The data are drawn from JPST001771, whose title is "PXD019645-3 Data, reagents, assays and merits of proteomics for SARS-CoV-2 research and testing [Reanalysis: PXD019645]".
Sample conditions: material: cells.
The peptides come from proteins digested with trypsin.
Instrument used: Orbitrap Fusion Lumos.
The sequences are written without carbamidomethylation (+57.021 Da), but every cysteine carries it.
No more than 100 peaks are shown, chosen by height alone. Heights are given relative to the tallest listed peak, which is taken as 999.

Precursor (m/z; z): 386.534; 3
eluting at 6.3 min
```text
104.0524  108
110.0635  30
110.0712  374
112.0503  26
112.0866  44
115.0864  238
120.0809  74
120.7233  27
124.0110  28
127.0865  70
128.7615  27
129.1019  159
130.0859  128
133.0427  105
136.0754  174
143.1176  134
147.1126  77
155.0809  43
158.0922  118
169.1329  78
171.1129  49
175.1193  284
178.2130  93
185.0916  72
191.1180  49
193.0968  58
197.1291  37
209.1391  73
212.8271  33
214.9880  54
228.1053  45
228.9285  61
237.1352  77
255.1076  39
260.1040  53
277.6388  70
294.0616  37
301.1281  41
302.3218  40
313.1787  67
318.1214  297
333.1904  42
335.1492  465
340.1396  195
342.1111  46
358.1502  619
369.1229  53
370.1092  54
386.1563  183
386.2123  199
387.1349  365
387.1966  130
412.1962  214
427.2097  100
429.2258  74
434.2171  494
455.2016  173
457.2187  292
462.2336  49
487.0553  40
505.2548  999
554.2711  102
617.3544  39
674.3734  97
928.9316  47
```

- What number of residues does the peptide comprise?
  10 residues in total.

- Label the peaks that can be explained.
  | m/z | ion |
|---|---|
| 110.0712 | imm H |
| 112.0866 | imm R-NH3 |
| 133.0427 | imm C(cam) |
| 136.0754 | imm Y |
| 143.1176 | internal VA-CO |
| 158.0922 | y1-NH3 |
| 169.1329 | internal VP-CO |
| 171.1129 | internal VA |
| 175.1193 | y1 |
| 193.0968 | a2 |
| 197.1291 | internal VP |
| 209.1391 | internal HV-CO |
| 237.1352 | internal HV |
| 260.1040 | internal VC |
| 277.6388 | b5^2+ |
| 301.1281 | internal YH |
| 318.1214 | y2-NH3 |
| 335.1492 | y2 |
| 340.1396 | b3-H2O |
| 358.1502 | b3 |
| 429.2258 | a4 |
| 434.2171 | y3 |
| 457.2187 | b4 |
| 505.2548 | y4 |
| 554.2711 | b5 |

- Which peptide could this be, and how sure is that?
  GYHVPVAVCR
Posterior probability: 99%

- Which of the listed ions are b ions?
  b3, b4 and b5.

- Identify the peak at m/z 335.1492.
  At m/z 335.1492: y2, corresponding to the last 2 residues (CR), charge 1+.

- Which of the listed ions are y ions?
  y1, y2, y3 and y4.

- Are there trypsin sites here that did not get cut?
  None were missed.